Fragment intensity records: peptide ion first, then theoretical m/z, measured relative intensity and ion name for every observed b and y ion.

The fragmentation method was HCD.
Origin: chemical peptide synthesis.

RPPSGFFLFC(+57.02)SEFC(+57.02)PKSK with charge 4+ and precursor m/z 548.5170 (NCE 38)
(642.336 100.0)[b6+] (459.293 94.0)[y4+] (789.404 89.0)[b7+] (982.466 60.0)[y8+] (495.267 49.0)[b5+] (766.392 39.0)[y6+] (619.323 32.0)[y5+] (234.145 31.0)[y2+]
(902.488 28.0)[b8+] (895.434 23.0)[y7+] (571.752 22.0)[y9++] (147.113 20.0)[y1+] (1142.497 20.0)[y9+] (395.206 12.0)[b7++] (362.240 9.0)[y3+] (451.748 8.0)[b8++]
(491.737 8.0)[y8++] (645.286 8.0)[y10++] (525.282 6.0)[b9++] (383.699 5.0)[y6++] (438.246 5.0)[b4+] (321.672 4.0)[b6++] (448.221 4.0)[y7++] (310.165 3.0)[y5++]
(430.527 3.0)[y10+++] (1049.557 3.0)[b9+] (1289.565 2.0)[y10+]

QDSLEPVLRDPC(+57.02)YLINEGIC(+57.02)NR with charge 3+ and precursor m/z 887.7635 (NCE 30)
(1045.020 100.0)[y17++] (862.384 30.0)[y7+] (1109.541 21.0)[y18++] (975.468 16.0)[y8+] (1209.599 15.0)[y20++] (619.298 14.0)[y5+] (244.093 11.0)[b2+] (748.341 8.0)[y6+]
(1166.083 8.0)[y19++] (331.125 7.0)[b3+] (573.251 6.0)[b5+] (946.959 6.0)[y15++] (449.193 5.0)[y3+] (890.417 5.0)[y14++] (1088.552 5.0)[y9+] (1267.112 4.0)[y21++]
(1508.698 4.0)[y12+] (444.209 3.0)[b4+] (787.369 3.0)[b13++] (996.493 3.0)[y16++] (1153.585 3.0)[b10+] (175.119 2.0)[y1+] (1251.615 2.0)[y10+] (843.911 1.0)[b14++]

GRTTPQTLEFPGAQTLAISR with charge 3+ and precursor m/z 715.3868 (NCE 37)
(1013.574 100.0)[y10+] (984.511 64.0)[b9+] (916.521 39.0)[y9+] (660.404 30.0)[y6+] (985.521 29.0)[b19++] (742.384 24.0)[b7+] (788.462 20.0)[y7+] (446.272 19.0)[y4+]
(175.119 18.0)[y1+] (507.291 18.0)[y10++] (559.356 18.0)[y5+] (641.337 17.0)[b6+] (859.500 15.0)[y8+] (1160.642 14.0)[y11+] (416.225 13.0)[b4+] (1131.579 13.0)[b10+]
(855.468 12.0)[b8+] (262.151 10.0)[y2+] (371.696 9.0)[b7++] (375.235 8.0)[y3+] (1289.685 6.0)[y12+] (321.172 4.0)[b6++] (492.759 4.0)[b9++] (158.092 3.0)[b3++]
(428.238 3.0)[b8++] (214.130 2.0)[b2+] (257.143 2.0)[b5++] (315.178 2.0)[b3+] (580.825 1.0)[y11++] (1285.654 1.0)[b12+]

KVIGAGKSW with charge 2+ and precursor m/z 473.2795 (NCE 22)
(718.388 100.0)[y7+] (605.304 45.0)[y6+] (817.457 44.0)[y8+] (228.171 25.0)[b2+] (654.430 21.0)[b7+] (292.129 19.0)[y2+] (341.255 17.0)[b3+] (205.097 11.0)[y1+]
(477.246 10.0)[y4+] (741.462 10.0)[b8+] (469.313 7.0)[b5+] (371.235 5.0)[b8++] (526.335 5.0)[b6+] (548.283 5.0)[y5+] (359.698 2.0)[y7++] (398.276 2.0)[b4+]

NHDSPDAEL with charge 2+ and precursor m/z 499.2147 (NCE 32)
(666.248 100.0)[b6+] (737.285 97.0)[b7+] (132.102 95.0)[y1+] (454.168 89.0)[b4+] (252.109 62.0)[b2+] (866.328 56.0)[b8+] (367.136 39.0)[b3+] (333.628 8.0)[b6++]
(369.146 7.0)[b7++] (261.145 5.0)[y2+] (276.114 3.0)[b5++] (551.221 3.0)[b5+] (433.667 2.0)[b8++] (332.182 1.0)[y3+]

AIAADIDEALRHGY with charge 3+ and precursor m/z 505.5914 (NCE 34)
(960.453 100.0)[y8+] (665.823 88.0)[y12++] (185.128 81.0)[b2+] (630.304 43.0)[y11++] (845.426 43.0)[y7+] (594.786 41.0)[y10++] (716.384 41.0)[y6+] (537.272 32.0)[y9++]
(532.263 31.0)[y4+] (645.347 30.0)[y5+] (376.162 28.0)[y3+] (1188.564 19.0)[y10+] (480.730 16.0)[y8++] (1073.537 16.0)[y9+] (256.166 14.0)[b3+] (239.103 11.0)[y2+]
(423.217 10.0)[y7++] (182.081 6.0)[y1+] (722.365 4.0)[y13++] (358.696 3.0)[y6++] (1259.601 2.0)[y11+]

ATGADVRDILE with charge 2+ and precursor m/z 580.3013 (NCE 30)
(987.511 100.0)[y9+] (148.060 55.0)[y1+] (173.092 50.0)[b2+] (899.458 50.0)[b9+] (261.145 47.0)[y2+] (744.425 37.0)[y6+] (859.452 36.0)[y7+] (786.374 22.0)[b8+]
(1012.542 22.0)[b10+] (645.357 16.0)[y5+] (930.489 12.0)[y8+] (230.114 9.0)[b3+] (301.151 8.0)[b4+] (450.233 7.0)[b9++] (416.178 5.0)[b5+] (544.783 5.0)[y10++]
(671.347 5.0)[b7+] (393.691 4.0)[b8++] (506.775 3.0)[b10++] (1088.558 3.0)[y10+]

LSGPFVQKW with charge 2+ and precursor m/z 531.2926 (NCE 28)
(948.494 100.0)[y8+] (861.462 97.0)[y7+] (431.235 83.0)[y7++] (402.724 60.0)[y6++] (333.192 51.0)[y2+] (201.123 49.0)[b2+] (461.251 37.0)[y3+] (205.097 33.0)[y1+]
(560.319 33.0)[y4+] (804.440 32.0)[y6+] (707.388 25.0)[y5+] (474.751 15.0)[y8++] (601.334 14.0)[b6+] (729.393 13.0)[b7+] (857.488 11.0)[b8+] (502.266 5.0)[b5+]
(354.197 4.0)[y5++] (258.145 3.0)[b3+] (429.248 2.0)[b8++]

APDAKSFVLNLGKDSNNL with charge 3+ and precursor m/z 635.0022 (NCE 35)
(284.124 100.0)[b3+] (747.363 94.0)[y7+] (816.425 93.0)[b8+] (132.102 83.0)[y1+] (355.161 53.0)[b4+] (169.097 48.0)[b2+] (483.256 47.0)[b5+] (717.357 42.0)[b7+]
(929.509 39.0)[b9+] (860.447 32.0)[y8+] (570.288 25.0)[b6+] (974.490 25.0)[y9+] (1043.552 22.0)[b10+] (246.145 21.0)[y2+] (690.342 17.0)[y6+] (465.258 16.0)[b9++]
(522.280 15.0)[b10++] (829.431 15.0)[b16++] (408.716 14.0)[b8++] (728.893 12.0)[b14++] (1156.636 11.0)[b11+] (1087.574 9.0)[y10+] (772.409 6.0)[b15++] (1213.658 6.0)[b12+]
(360.188 4.0)[y3+] (1186.643 4.0)[y11+]

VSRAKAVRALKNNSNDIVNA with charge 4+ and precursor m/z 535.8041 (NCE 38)
(575.655 100.0)[b16+++] (862.979 40.0)[b16++] (576.323 33.0)[y16+++] (204.098 17.0)[y2+] (863.982 11.0)[y16++] (526.838 10.0)[b10++] (537.313 8.0)[b15+++] (704.928 8.0)[b13++]
(187.108 7.0)[b2+] (590.885 7.0)[b11++] (613.350 7.0)[b17+++] (805.466 6.0)[b15++] (470.296 4.0)[b9++] (647.907 4.0)[b12++] (919.521 4.0)[b17++] (499.299 3.0)[b14+++]
(343.209 2.0)[b3+] (434.777 2.0)[b8++] (748.444 2.0)[b14++] (414.246 1.0)[b4+] (646.373 1.0)[b18+++]

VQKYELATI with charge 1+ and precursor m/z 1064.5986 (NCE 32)
(228.134 100.0)[b2+] (519.293 87.0)[b4+] (648.335 79.0)[b5+] (761.419 71.0)[b6+] (832.456 61.0)[b7+] (837.472 30.0)[y7+] (356.229 27.0)[b3+] (933.504 23.0)[b8+]
(233.150 7.0)[y2+]

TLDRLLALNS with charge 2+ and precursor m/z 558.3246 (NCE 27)
(896.556 100.0)[b8+] (783.472 87.0)[b7+] (712.435 51.0)[b6+] (220.093 46.0)[y2+] (901.510 14.0)[y8+] (392.240 12.0)[b7++] (215.139 10.0)[b2+] (448.782 8.0)[b8++]
(333.177 7.0)[y3+] (404.214 7.0)[y4+] (599.351 7.0)[b5+] (505.803 6.0)[b9++] (1010.599 6.0)[b9+] (106.050 5.0)[y1+] (486.267 4.0)[b4+] (356.721 2.0)[b6++]
(330.166 1.0)[b3+] (517.298 1.0)[y5+] (786.483 1.0)[y7+]